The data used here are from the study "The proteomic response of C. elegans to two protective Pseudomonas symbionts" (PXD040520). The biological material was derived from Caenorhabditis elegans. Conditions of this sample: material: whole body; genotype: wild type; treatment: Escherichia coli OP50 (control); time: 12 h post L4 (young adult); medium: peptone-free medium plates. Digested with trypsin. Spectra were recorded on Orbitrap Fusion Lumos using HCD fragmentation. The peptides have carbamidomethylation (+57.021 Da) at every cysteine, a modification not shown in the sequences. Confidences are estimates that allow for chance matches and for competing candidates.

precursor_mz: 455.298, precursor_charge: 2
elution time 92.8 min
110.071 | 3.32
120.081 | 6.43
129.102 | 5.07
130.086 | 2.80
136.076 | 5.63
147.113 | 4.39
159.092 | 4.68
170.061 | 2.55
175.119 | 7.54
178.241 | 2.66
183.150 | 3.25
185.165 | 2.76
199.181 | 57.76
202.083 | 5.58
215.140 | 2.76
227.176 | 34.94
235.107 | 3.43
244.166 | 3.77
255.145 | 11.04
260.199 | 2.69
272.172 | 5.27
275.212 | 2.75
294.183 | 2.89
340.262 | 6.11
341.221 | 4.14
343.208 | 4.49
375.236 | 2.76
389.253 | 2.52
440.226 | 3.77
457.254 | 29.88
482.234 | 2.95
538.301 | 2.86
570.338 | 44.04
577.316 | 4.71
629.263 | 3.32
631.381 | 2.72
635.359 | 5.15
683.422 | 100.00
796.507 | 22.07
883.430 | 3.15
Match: ILLLNAPR (99%)
Modifications: none
Elemental formula: C42H76N12O10
Share of listed intensity explained: 77%
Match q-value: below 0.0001
Protein match: Glutathione synthetase (gss-1, Q21549)
Protein's organism: Caenorhabditis elegans
Order not shown by the fragments: none
Peak labels:
175.119	y1
199.181	a2
227.176	b2
255.145	y2-NH3
272.172	y2
340.262	b3
341.221	LLN internal
343.208	y3
440.226	y4-NH3
457.254	y4
570.338	y5
683.422	y6
796.507	y7